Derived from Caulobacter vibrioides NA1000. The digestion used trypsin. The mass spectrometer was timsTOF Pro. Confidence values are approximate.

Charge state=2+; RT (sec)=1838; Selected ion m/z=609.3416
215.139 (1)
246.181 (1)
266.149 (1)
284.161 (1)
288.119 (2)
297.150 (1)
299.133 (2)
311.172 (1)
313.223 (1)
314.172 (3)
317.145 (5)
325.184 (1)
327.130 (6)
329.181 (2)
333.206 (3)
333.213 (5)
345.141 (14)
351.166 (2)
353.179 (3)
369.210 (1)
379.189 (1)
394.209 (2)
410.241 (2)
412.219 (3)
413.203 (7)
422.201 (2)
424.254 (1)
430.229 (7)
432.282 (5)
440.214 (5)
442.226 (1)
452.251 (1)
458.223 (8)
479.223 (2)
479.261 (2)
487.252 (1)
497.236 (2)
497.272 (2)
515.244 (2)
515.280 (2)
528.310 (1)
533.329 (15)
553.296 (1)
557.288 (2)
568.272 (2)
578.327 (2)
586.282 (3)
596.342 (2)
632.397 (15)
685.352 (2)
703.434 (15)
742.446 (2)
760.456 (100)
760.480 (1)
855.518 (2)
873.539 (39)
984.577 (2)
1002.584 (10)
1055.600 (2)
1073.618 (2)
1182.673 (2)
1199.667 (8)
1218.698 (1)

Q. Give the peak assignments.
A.
mz,ion
246.181,y2 +VK
333.213,y3 +S
432.282,y4 +V
533.329,y5 +T
632.397,y6 +V
703.434,y7 +A
760.456,y8 +G
873.539,y9 +L
1002.584,y10 +E
1073.618,y11 +A
345.141,b4
458.223,b5 +L
515.244,b6 +G
586.282,b7 +A
685.352,b8 +V
742.446,y8-H2O
984.577,y10-H2O
1055.600,y11-H2O
528.310,y11-H2O++
327.130,b4-H2O
440.214,b5-H2O
497.236,b6-H2O
568.272,b7-H2O
317.145,a4
430.229,a5
487.252,a6
288.119,internal SAE
314.172,internal AEL
329.181,internal GAVT

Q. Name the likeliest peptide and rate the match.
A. GSAELGAVTVSVK, secure